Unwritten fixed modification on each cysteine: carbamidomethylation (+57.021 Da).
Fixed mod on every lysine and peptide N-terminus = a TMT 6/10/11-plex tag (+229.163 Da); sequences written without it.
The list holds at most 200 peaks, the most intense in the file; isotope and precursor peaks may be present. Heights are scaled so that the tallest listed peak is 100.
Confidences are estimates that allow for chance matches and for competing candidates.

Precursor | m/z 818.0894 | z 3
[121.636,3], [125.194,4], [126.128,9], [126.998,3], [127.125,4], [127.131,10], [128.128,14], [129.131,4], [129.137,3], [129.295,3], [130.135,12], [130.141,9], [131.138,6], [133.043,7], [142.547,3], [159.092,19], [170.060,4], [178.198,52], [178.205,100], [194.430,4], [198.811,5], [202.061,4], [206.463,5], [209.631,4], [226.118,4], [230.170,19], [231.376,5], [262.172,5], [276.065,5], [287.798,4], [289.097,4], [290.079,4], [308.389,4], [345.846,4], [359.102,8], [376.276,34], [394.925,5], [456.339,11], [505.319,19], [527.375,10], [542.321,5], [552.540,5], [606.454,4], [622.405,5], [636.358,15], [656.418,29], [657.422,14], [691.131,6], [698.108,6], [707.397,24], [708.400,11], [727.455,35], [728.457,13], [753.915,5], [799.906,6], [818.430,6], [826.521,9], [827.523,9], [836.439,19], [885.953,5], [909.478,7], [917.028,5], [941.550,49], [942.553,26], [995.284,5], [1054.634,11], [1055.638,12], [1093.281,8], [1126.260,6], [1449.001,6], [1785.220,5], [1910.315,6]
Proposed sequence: LLAEAVDLCDTWEAMEK (prob. 99%)
Elemental formula: C102[13C]8H176N22[15N]2O34S2
Precursor error: +1.3 ppm
Cleavages seen: 12 of 16
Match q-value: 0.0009
Species: Mus musculus
Assigned peaks:
* 376.276 = y1
* 505.319 = y2
* 636.358 = y3
* 707.397 = y4
* 836.439 = y5
* 456.339 = b2
* 527.375 = b3
* 656.418 = b4
* 727.455 = b5
* 826.521 = b6
* 941.550 = b7
* 1054.634 = b8
* 276.065 = internal CD
* 133.043 = C(cam) immonium
* 159.092 = W immonium
* 230.170 = whole tag
* 126.128 = tag reporter
* 127.125 = tag reporter
* 127.131 = tag reporter
* 128.128 = tag reporter
* 129.131 = tag reporter
* 129.137 = tag reporter
* 130.135 = tag reporter
* 130.141 = tag reporter
* 131.138 = tag reporter
* 657.422 = b4 isotope
* 708.400 = y4 isotope
* 728.457 = b5 isotope
* 827.523 = b6 isotope
* 942.553 = b7 isotope
* 1055.638 = b8 isotope

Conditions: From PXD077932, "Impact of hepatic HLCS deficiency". Source species: Mus musculus. Recorded for this sample: run type: fraction series; material: liver; genotype: Hlcs floxed; time: 24 h fasted; tmt mix: eGFP-injected control and iCre-injected Hlcs liver knockout; fraction: 4. Proteolysis was carried out with trypsin. Instrument used: Orbitrap Fusion Lumos. Fragmentation used: HCD.